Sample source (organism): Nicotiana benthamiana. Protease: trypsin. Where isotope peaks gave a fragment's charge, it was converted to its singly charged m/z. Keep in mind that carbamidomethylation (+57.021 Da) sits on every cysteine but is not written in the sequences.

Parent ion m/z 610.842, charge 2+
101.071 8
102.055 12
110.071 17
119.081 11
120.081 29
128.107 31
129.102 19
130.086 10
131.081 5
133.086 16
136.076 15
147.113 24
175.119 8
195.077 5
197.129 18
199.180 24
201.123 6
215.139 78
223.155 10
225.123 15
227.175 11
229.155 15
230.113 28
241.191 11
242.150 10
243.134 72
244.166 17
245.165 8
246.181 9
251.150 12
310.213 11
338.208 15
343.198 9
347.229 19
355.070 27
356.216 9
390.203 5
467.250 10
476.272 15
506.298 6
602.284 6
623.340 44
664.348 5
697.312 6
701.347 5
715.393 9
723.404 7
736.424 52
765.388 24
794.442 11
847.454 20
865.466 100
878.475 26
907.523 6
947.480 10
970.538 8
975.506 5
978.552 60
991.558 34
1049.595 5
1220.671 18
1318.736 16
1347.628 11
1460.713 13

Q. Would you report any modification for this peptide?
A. No.

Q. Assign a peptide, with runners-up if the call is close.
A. ELIELFETVK [99%]

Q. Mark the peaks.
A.
147.11 → y1
246.18 → y2
347.23 → y3
476.27 → y4
623.34 → y5
736.42 → y6
865.47 → y7
978.55 → y8
243.13 → b2
356.22 → b3
975.51 → b8
129.10 → y1-H2O
130.09 → y1-NH3
229.16 → y2-NH3
847.45 → y7-H2O
225.12 → b2-H2O
338.21 → b3-H2O
467.25 → b4-H2O
102.06 → a1
215.14 → a2
1220.67 → parent
199.18 → int LI-CO
201.12 → int TV
227.18 → int LI
390.20 → int ELF
120.08 → F immonium

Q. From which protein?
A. Transcription elongation factor (LOC104228561, A0A1U7WYM5, Nicotiana sylvestris), residues 4 to 13; the same sequence is also encoded elsewhere (other genes: 2).

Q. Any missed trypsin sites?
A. Missed sites: 0.